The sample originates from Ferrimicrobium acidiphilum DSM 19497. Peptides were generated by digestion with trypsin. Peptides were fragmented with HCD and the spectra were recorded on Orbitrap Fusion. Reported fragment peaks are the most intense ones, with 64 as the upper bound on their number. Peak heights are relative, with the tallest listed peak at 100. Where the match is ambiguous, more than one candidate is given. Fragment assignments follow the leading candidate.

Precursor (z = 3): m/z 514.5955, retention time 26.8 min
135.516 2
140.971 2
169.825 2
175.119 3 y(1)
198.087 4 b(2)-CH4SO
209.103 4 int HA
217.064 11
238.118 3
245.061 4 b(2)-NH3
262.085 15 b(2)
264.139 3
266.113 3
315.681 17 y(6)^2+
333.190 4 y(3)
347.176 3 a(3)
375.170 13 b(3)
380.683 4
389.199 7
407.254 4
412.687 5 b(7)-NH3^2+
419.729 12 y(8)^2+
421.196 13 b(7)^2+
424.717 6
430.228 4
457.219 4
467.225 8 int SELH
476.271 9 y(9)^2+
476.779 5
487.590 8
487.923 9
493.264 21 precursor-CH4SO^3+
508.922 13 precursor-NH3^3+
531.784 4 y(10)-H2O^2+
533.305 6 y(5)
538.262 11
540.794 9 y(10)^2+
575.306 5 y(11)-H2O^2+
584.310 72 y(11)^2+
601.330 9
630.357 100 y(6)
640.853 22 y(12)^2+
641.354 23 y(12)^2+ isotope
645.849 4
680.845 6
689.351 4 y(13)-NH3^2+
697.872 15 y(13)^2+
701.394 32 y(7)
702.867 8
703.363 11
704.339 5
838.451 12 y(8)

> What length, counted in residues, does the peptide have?
Residue count: 14.

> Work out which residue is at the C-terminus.
That is arginine (R).

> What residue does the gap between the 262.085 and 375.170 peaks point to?
The spacing comes out at 113.085. That corresponds to leucine or isoleucine (L/I), residue mass 113.084.

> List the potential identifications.
M[Oxidation]NISELHAPSLTGR
Estimated confidence: very strong

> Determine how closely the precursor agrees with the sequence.
The theoretical m/z is 514.5962, which gives an error of -1.4 ppm.

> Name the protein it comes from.
Ycf48-like protein (FEAC_01790, A0A0D8FZ06), residues 327 to 340.